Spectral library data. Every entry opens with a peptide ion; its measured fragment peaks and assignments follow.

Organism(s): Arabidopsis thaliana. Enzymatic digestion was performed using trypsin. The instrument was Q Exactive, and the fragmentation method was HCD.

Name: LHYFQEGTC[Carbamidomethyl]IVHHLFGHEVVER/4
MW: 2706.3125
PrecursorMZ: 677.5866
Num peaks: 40
223.155 25 a2
226.237 10
226.253 45
234.124 25
251.150 100 b2
283.144 18
403.230 10 y3
414.213 36 b3
502.299 16 y4
611.820 14 y10++
612.319 16 y10++ isotope
631.338 23 y5
649.314 35 y21++++
649.565 40 y21++++ isotope
669.075 13
669.326 14
673.082 15 precursor-H2O++++
673.332 22 precursor-NH3++++
673.583 25 precursor-NH3++++ isotope
680.349 24 y11++
710.350 11
710.679 22
716.355 10 y18+++
729.887 14 y12++
730.387 14 y12++ isotope
765.376 17 y19+++
765.711 27 y19+++ isotope
786.425 15 y13++
819.731 40 y20+++
839.948 10
866.440 13 y14++
866.940 21 y14++ isotope
916.967 9 y15++
945.476 27 y16++
972.490 17 y8
1009.999 29 y17++
1065.516 15 y18-NH3++
1074.026 9 y18++
1085.579 10 y9
1222.630 11 y10
Match probability: 99%

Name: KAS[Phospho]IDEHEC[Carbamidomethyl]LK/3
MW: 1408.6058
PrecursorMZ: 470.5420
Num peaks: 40
147.113 42 y1
159.076 28
205.064 16
226.242 22
233.131 29
261.126 15
275.640 33
280.633 15
281.134 16
289.638 86
324.629 15
338.164 28
338.627 19
338.666 36
343.668 23 y5++
394.725 24
399.184 36 y6-H2O++
404.534 65
408.189 27 y6++
429.236 17
432.208 41
437.193 77
437.886 81 precursor-H3PO4+++
448.902 38
463.860 16
464.867 53 precursor-NH3+++
481.215 15
498.258 15
513.267 29
525.256 17
536.272 100
549.271 22 y4
556.756 24 y9-H3PO4++
562.254 29
574.792 24
579.191 16
592.274 51 y10-H3PO4++
602.265 16
633.323 30
634.327 36
Match probability: 99%